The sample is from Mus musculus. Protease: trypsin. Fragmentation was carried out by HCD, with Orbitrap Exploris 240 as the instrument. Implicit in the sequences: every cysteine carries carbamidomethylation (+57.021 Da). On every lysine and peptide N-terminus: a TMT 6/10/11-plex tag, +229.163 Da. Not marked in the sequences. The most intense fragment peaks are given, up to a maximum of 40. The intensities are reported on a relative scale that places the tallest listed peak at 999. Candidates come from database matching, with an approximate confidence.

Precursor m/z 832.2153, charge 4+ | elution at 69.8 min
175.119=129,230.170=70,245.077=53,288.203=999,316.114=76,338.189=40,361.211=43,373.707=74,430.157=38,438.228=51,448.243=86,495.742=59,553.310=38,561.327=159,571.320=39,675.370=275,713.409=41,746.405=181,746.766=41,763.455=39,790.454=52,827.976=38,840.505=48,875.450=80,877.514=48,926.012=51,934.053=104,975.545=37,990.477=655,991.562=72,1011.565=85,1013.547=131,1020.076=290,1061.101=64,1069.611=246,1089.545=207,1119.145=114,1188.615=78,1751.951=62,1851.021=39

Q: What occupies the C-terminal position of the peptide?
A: R, arginine.

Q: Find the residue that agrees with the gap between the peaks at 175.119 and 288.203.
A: The distance between the peaks is 113.084, which fits the residue mass of leucine or isoleucine (L/I), 113.084.

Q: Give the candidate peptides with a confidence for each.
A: MSINAEDVVVGDLVEVKGGDRIPADLR (0.99)

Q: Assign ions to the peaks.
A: y1 (175.12), y2 (288.20), y5 (571.32), y7 (840.51), y9+++ (338.19), y12++ (763.46), y13++ (827.98), y14++ (877.51), y15++ (934.05), y16++ (991.56), y17++ (1020.08), y18++ (1069.61), y18+++ (713.41), y19++ (1119.15), b1 (361.21), b2 (448.24), b3 (561.33), b4 (675.37), b5 (746.41), b6 (875.45), b7 (990.48), b8 (1089.55), b9 (1188.62), b25+++ (1013.55), y5-H2O (553.31), y17-NH3++ (1011.57), y18-NH3++ (1061.10), int. ED (245.08), int. AED (316.11), int. NAED (430.16), tag ion (230.17)

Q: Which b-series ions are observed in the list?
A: b1, b2, b3, b4, b5, b6, b7, b8, b9 and b25.

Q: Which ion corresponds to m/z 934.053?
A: That's y15++ at m/z 934.053, in other words the last 15 residues (LVEVKGGDRIPADLR), charge 2+.

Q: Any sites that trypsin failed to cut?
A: 2 (after K17 and R21).

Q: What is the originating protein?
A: Sodium/potassium-transporting ATPase subunit alpha-1 (Atp1a1, Q8VDN2), residues 178 to 204.